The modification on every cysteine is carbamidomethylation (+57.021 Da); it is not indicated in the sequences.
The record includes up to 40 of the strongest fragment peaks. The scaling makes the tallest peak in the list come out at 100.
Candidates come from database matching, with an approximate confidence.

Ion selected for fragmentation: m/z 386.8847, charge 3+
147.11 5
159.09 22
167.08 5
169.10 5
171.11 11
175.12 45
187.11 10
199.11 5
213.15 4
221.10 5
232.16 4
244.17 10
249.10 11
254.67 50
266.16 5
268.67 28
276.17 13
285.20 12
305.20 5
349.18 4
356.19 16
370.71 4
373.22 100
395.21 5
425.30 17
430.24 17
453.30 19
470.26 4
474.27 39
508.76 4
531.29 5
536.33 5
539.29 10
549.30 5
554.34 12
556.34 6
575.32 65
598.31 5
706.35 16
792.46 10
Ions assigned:
m/z 169.10: internal PA
m/z 171.11: internal TP-CO
m/z 175.12: y1
m/z 187.11: y3++
m/z 199.11: internal TP
m/z 276.17: y2
m/z 285.20: b2
m/z 356.19: y3-NH3
m/z 373.22: y3
m/z 425.30: a4
m/z 453.30: b4
m/z 474.27: y4
m/z 575.32: y5
m/z 706.35: y6
Suggested sequence: RKPAMTTPTR
Confidence: almost certain, 99%
Formula: C48H87N17O14S; Monoisotopic mass: 1157.6339 Da; Mass error: -1.4 ppm; Intensity explained: 60%; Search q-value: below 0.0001; Order not fixed by the main ion series: R1-K2, P3-A4

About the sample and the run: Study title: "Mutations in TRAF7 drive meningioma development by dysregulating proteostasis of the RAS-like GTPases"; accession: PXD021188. Organism: Homo sapiens. Sample details: material: primary meningeal cells; extract: tryptic digest, total proteome. The enzyme used for digestion was trypsin. The measurements were made on Q Exactive HF.